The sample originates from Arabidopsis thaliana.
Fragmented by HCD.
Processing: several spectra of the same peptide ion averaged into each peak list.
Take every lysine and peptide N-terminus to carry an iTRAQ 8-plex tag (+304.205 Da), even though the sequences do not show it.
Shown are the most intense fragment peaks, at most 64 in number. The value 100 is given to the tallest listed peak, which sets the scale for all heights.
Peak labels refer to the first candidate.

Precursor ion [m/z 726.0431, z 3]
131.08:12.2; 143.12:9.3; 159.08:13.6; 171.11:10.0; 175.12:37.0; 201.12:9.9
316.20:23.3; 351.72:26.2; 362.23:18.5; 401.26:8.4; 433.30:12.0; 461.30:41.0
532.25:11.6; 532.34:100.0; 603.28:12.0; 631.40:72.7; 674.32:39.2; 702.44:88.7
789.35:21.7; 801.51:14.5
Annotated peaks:
175.12	y1+ +R
532.25	y4+ +NNE
603.28	y5+ +A
674.32	y6+ +A
789.35	y7+ +D
362.23	b1+ +G
461.30	b2+ +V
532.34	b3+ +A
631.40	b4+ +V
702.44	b5+ +A
801.51	b6+ +V
433.30	a2+
131.08	internal AS-CO
143.12	internal VA-CO
159.08	internal AS
171.11	internal VA
Hits:
- GVAVAVASAEDIDAANNER - 99%
Calculated mass: 2175.1074 Da | Matched intensity: 88% | Cleavages seen: 11 of 18 | Species: Arabidopsis thaliana